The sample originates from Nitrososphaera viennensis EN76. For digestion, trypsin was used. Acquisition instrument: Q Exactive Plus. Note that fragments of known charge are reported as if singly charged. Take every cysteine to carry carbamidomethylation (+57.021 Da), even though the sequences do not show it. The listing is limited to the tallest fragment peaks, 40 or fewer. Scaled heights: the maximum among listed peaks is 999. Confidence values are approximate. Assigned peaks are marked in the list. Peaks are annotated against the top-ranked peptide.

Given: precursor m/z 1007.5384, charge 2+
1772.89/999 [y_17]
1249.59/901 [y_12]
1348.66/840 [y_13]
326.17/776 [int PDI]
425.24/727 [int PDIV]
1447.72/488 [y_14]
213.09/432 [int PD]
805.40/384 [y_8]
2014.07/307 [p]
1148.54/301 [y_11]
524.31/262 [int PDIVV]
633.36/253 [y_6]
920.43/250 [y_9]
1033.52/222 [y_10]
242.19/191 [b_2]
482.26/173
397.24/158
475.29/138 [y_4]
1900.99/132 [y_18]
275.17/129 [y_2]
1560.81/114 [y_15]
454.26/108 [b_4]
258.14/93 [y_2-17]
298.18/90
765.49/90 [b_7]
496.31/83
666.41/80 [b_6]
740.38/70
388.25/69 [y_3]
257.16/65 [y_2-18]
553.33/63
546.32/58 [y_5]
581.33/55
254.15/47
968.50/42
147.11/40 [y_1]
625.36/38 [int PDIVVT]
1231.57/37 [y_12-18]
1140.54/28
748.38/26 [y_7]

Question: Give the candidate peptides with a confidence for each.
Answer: IKPDIVVTDLDGDSASLQK, firm, 99%

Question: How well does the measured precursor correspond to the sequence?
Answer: The m/z calculates to 1007.5388, so the error is -0.4 ppm.

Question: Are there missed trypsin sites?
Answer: No site was missed.

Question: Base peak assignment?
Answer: The identity of the m/z 1772.89 peak is y_17: the last 17 residues (PDIVVTDLDGDSASLQK), charge 1+.